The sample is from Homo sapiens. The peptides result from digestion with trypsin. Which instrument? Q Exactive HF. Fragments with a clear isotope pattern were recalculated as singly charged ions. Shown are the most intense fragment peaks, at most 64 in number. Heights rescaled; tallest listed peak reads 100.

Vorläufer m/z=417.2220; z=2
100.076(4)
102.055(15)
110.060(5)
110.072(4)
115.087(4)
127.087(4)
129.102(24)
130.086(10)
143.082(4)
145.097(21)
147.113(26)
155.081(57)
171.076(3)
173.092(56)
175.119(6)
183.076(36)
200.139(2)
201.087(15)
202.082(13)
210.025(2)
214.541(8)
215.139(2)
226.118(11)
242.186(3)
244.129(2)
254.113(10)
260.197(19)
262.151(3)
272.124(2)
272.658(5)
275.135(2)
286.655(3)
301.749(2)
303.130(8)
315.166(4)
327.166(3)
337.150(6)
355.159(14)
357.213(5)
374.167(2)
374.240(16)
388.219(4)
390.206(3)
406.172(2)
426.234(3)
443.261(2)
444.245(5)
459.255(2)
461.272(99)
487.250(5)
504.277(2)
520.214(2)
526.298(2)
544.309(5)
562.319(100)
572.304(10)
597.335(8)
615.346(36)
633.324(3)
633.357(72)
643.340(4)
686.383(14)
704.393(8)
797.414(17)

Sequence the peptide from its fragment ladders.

In neutral form, the 2+ precursor at m/z 417.2220 has a mass of 832.429 Da.

y series, C-terminal end first, starting from the mass of water plus a proton (19.018):
y1 147.113: +128.095 = K
y2 260.197: +113.084 = L/I
y3 374.240: +114.043 = N
y4 461.272: +87.032 = S
y5 562.319: +101.047 = T
y6 633.357: +71.038 = A
y7 704.393: +71.036 = A
Step from the final y ion to the whole peptide (MH+): 129.04 = E

b-ion ladder, read starting at the N-terminus, from a single proton (1.007):
b2 201.087: +200.080 = possibly A + E (order not shown)
b3 272.124: +71.037 = A

The spectrum is assigned to EAATSNLK, calculated mass 832.429 Da. The masses do not tell L from I, so that choice is not read from the ladders.

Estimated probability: 0.99
Fragment annotation:
562.319: y5+
461.272: y4+
633.357: y6+
173.092: a2+
615.346: y6-H2O+
183.076: b2-H2O+
147.113: y1+
129.102: y1-H2O+
260.197: y2+
374.240: y3+
201.087: b2+
102.055: a1+
686.383: y7-H2O+
355.159: b4-H2O+
202.082: int(SN)
254.113: b3-H2O+
130.086: y1-NH3+
704.393: y7+
303.130: int(TSN)
544.309: y5-H2O+
444.245: y4-NH3+
357.213: y3-NH3+
272.658: y5-H2O++
115.087: int(AA-CO)
315.166: int(SNL)
143.082: int(AA)
242.186: y2-H2O+
374.167: int(ATSN)
443.261: y4-H2O+
272.124: b3+
244.129: a3+